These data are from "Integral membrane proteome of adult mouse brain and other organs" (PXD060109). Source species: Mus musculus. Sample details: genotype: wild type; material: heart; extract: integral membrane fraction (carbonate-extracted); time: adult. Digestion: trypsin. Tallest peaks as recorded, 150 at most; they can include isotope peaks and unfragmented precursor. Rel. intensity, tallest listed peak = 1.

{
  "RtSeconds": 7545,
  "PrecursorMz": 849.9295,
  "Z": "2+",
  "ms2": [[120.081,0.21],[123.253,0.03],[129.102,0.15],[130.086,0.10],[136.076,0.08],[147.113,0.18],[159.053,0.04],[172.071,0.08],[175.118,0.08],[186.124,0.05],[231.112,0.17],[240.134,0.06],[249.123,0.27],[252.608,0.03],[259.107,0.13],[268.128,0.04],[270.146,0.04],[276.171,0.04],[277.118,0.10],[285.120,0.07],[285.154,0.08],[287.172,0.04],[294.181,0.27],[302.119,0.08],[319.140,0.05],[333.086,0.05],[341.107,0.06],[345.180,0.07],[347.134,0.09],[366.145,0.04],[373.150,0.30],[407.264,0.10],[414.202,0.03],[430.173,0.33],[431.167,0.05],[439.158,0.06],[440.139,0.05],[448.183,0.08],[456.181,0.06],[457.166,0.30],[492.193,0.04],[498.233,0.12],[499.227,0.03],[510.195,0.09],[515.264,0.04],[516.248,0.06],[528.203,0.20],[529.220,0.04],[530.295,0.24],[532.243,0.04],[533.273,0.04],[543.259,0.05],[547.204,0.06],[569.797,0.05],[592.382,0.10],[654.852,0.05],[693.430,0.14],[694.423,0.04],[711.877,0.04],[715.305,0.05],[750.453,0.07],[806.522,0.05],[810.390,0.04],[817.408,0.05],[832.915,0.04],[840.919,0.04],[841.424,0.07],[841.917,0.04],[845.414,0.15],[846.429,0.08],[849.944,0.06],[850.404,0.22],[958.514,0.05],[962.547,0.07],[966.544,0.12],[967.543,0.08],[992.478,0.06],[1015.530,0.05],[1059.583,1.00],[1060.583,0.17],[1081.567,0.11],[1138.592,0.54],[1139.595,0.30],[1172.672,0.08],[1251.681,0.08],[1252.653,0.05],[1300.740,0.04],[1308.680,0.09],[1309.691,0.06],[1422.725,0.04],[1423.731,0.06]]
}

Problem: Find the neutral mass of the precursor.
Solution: Result 1697.844 Da; calc: (m/z − 1.00728) × 2.

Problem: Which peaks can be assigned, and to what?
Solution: y1 147.113, y2 294.181, y3 407.264, y4 592.382, y5 693.430, y6 806.522, y7 966.544, y8 1081.567, y9 1138.592, y9²⁺ 569.797, y10 1251.681, y11²⁺ 654.852, y12²⁺ 711.877, b2 277.118, b4 448.183, y1-H2O 129.102, y1-NH3 130.086, y2-H2O 276.171, b2-H2O 259.107, b3-H2O 373.150, b4-H2O 430.173, b5-H2O 543.259, b7-H2O 715.305, a2 249.123, prec-H2O²⁺ 840.919, prec-NH3²⁺ 841.424, internal NG 172.071, internal NGL 285.154, internal TK[Carbamidomethyl] 287.172, internal FNG 319.140, internal GDC[Carbamidomethyl] 333.086, immonium F 120.081, y7+i 967.543, y9+i 1139.595

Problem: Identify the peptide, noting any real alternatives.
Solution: EFNGLGDC[Carbamidomethyl]LTK[Carbamidomethyl]IFK (fairly confident, 90%)

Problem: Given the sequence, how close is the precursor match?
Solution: The calculated m/z equals 849.9296; accordingly, the error equals -0.1 ppm.

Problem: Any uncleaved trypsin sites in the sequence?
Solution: It has none.